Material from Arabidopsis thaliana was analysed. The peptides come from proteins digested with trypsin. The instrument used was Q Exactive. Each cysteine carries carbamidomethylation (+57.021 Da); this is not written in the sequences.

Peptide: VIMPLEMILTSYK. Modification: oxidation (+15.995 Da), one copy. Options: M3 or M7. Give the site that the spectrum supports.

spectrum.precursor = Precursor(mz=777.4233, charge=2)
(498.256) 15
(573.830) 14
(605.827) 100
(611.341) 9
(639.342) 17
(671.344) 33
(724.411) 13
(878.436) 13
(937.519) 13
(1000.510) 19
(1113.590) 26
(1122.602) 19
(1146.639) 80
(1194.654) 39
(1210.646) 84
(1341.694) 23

The modification resides on M7; written in full, VIMPLEM[+15.9949]ILTSYK. What is seen for y10^2 at 605.827, y9 at 1113.590 and y10 at 1210.646 fits M7 and does not fit M3.

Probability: 99%
Marked peaks:
| m/z | ion |
|---|---|
| 605.827 | y10^2 |
| 1210.646 | y10 |
| 1146.639 | y10-64 |
| 671.344 | y11^2 |
| 1113.590 | y9 |
| 1341.694 | y11 |
| 1000.510 | y8 |
| 639.342 | y11-64^2 |
| 498.256 | y4 |
| 573.830 | y10-64^2 |
| 611.341 | y5 |